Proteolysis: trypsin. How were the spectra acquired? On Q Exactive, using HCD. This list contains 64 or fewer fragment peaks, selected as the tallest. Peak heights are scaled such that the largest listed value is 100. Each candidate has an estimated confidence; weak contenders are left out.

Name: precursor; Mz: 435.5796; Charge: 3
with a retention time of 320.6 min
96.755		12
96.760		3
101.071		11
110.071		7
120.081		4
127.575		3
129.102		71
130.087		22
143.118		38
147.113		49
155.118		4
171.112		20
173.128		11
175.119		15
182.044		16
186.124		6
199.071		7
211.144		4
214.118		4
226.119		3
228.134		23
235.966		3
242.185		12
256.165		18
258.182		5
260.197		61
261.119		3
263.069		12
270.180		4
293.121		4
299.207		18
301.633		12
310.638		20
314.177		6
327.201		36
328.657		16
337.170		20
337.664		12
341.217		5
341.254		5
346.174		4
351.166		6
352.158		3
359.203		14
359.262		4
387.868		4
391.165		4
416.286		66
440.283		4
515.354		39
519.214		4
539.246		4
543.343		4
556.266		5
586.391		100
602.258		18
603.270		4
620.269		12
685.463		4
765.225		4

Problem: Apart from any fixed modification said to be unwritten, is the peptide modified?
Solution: Yes, the peptide has oxidation on M2.

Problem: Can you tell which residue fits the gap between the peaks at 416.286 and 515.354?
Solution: The peaks are 99.068 apart, matching valine (V) with residue mass 99.068.

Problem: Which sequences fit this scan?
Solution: DM(ox)KQTVAVGVIK
ID confidence: almost certain, 99%

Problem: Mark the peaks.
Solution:
586.391,y6+
129.102,y1-H2O+
416.286,y4+
260.197,y2+
147.113,y1+
515.354,y5+
143.118,int VA-CO
327.201,int VAVG
228.134,int AVG
130.087,y1-NH3+
171.112,int VA
310.638,b5++
256.165,int VGV
602.258,b5-H2O+
263.069,b2+
620.269,b5+
301.633,b5-H2O++
242.185,y2-H2O+
101.071,imm. Q
199.071,b2-CH4SO+
351.166,b6-H2O++
341.254,y3-H2O+
258.182,y5++
685.463,y7+
270.180,int VAV
359.262,y3+
391.165,b3+

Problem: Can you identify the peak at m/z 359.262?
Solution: It is y3+ at m/z 359.262: the last 3 residues (VIK), charge 1+.

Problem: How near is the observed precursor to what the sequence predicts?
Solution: With a calculated m/z of 435.5796, the error comes to 0.0 ppm.

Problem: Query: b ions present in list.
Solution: b2, b3 and b5.